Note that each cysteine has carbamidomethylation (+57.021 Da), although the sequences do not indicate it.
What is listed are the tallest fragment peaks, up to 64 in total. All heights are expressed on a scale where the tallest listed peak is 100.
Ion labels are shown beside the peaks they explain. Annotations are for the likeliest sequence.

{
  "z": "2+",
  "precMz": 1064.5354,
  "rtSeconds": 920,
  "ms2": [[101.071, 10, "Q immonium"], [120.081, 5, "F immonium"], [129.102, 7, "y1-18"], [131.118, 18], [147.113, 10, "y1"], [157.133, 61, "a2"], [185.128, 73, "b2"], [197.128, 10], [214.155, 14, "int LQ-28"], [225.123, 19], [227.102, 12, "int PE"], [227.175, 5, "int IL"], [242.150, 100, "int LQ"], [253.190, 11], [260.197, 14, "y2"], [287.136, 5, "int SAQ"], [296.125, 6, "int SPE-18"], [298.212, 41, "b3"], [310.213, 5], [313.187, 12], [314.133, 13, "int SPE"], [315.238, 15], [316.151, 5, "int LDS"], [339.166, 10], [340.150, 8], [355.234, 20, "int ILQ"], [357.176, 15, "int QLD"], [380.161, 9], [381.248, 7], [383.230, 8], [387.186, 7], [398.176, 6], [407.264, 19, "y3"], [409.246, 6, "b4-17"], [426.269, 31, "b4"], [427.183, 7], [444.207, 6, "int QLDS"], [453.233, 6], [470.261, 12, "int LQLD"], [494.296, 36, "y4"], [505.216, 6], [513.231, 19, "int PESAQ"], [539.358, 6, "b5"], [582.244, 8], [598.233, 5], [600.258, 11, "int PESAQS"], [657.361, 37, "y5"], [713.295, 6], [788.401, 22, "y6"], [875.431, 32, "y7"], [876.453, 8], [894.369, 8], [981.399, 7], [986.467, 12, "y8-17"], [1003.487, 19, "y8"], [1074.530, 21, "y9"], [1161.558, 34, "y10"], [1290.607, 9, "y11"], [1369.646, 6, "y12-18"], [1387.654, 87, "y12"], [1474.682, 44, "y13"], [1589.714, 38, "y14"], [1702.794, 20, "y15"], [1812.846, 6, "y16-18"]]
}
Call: AILQLDSPESAQSMYSFLK (confidence 99%)
Calculated mass: 2127.0558 Da | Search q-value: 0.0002 | Residues whose order the peaks leave open: A1-I2

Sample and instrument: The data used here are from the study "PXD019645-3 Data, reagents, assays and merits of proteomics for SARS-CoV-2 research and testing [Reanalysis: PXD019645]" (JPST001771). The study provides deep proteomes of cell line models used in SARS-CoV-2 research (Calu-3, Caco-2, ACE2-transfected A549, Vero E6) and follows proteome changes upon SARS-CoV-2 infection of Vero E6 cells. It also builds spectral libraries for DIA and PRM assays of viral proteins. Sample conditions: material: cells. Cleavage enzyme: trypsin. Acquired on Orbitrap Fusion Lumos.